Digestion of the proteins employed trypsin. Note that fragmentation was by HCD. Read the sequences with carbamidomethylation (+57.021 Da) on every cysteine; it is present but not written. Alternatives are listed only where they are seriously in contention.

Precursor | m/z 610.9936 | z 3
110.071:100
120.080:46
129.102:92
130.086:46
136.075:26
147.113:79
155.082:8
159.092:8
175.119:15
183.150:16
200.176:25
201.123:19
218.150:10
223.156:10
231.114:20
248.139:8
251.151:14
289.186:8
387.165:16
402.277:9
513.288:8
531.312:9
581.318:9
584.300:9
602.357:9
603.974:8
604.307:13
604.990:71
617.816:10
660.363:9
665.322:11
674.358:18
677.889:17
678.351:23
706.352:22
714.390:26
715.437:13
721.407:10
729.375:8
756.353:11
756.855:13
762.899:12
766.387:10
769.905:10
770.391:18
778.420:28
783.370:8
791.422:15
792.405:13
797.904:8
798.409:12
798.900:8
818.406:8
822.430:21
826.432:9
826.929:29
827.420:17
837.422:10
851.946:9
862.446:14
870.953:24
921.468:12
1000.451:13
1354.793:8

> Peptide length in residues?
Peptide length = 16 residues.

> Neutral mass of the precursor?
With 1.00728 as the proton mass, (m/z − 1.00728) × 3 = 1829.959 Da.

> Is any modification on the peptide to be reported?
No, nothing to report.

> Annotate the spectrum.
y1 (147.113), y2 (218.150), y3 (289.186), y4 (402.277), y5 (531.312), y6 (602.357), y7 (715.437), y13(2+) (714.390), y14(2+) (778.420), y15(2+) (851.946), y1-H2O (129.102), y1-NH3 (130.086), y2-NH3 (201.123), y14-NH3(2+) (769.905), b3-NH3 (387.165), b8-NH3 (1000.451), b12-H2O(2+) (706.352), b13-H2O(2+) (762.899), b14-H2O(2+) (798.409), b14-NH3(2+) (798.900), a2 (248.139), precursor-H2O(3+) (604.990), F immonium (120.080)

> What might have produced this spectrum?
QFQAERQEVLAELAAK
Certainty: 99%
Also possible: n/a

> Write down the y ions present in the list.
y1, y2, y3, y4, y5, y6, y7, y13, y14 and y15.